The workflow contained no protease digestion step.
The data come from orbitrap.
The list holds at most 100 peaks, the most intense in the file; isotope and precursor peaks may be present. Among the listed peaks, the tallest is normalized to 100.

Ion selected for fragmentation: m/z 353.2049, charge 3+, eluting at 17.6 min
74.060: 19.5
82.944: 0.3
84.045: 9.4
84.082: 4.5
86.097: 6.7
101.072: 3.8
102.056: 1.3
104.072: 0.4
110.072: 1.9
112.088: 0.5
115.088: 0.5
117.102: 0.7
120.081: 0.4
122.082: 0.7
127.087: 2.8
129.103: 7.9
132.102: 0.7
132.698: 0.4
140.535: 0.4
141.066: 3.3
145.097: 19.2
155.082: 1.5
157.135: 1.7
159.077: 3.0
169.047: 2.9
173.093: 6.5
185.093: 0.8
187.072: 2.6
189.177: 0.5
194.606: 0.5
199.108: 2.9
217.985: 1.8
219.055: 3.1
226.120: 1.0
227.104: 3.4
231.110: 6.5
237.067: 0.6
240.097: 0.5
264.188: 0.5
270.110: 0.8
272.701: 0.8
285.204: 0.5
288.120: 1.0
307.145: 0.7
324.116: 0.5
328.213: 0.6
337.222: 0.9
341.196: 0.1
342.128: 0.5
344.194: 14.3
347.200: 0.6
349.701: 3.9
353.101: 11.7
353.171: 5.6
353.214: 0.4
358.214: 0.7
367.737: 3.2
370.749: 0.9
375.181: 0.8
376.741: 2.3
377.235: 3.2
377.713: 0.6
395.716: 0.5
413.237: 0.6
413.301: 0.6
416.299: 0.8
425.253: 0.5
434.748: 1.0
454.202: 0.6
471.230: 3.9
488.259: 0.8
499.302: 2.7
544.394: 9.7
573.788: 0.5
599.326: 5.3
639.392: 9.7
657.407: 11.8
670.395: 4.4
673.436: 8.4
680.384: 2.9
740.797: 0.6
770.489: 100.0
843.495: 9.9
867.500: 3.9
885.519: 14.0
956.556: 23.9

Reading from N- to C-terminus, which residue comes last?
L/I, leucine or isoleucine.

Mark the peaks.
y1 +L = 132.102, y3 +RK = 416.299, y4 +K = 544.394, y4²⁺ = 272.701, y5 +E = 673.436, y5²⁺ = 337.222, y6 +P = 770.489, y7 +D = 885.519, y8 +A = 956.556, b2 +TA = 173.093, b3 +D = 288.120, y4-NH3²⁺ = 264.188, y5-H2O²⁺ = 328.213, y6-H2O²⁺ = 376.741, y6-NH3²⁺ = 377.235, y7-H2O = 867.500, y7-NH3²⁺ = 434.748, b2-H2O = 155.082, b3-H2O = 270.110, a1 = 74.060, a2 = 145.097, precursor-H2O³⁺ = 347.200, internal-AD-CO = 159.077, internal-AD = 187.072, internal-PE-CO = 199.108, internal-PE = 227.104, internal-KR = 285.204, internal-DPE = 342.128, internal-KRK = 413.301, internal-PEKRK = 639.392, imm. E-H2O = 84.045, imm. K-NH3 = 84.082, imm. L/I = 86.097, imm. E = 102.056, imm. R-NH3 = 112.088

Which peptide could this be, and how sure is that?
TADPEKRKL, probability 99%